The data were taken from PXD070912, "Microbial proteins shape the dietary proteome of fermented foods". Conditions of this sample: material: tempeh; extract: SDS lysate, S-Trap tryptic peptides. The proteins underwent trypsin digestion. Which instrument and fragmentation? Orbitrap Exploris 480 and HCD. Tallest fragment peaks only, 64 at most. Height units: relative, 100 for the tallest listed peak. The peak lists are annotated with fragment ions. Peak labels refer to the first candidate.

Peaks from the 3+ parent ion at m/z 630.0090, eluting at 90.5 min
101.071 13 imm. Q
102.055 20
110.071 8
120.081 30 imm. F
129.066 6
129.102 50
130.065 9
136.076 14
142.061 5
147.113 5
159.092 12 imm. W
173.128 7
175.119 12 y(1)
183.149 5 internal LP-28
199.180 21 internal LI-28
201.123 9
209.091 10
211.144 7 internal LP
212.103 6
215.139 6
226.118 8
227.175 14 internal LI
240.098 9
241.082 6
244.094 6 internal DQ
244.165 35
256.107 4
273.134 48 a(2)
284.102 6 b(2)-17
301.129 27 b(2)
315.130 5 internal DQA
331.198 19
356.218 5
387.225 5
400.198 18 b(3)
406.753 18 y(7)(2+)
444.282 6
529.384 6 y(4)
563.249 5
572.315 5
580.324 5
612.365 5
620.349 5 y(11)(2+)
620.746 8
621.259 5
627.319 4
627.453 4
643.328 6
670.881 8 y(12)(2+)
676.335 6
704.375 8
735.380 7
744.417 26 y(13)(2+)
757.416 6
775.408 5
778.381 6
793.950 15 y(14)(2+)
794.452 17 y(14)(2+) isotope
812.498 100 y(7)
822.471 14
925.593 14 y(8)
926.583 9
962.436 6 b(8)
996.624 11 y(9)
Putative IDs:
1. NWVFTDQALPADLIKR picked at isotope +1: very likely, 90%
PTMs: none; Molecular formula: C87H135N23O24; Calculated monoisotopic mass: 1886.0050 Da; Matched intensity: 56%; Bonds covered: 9 of 15; Precursor neutral mass: 1887.005 Da (M+1 peak)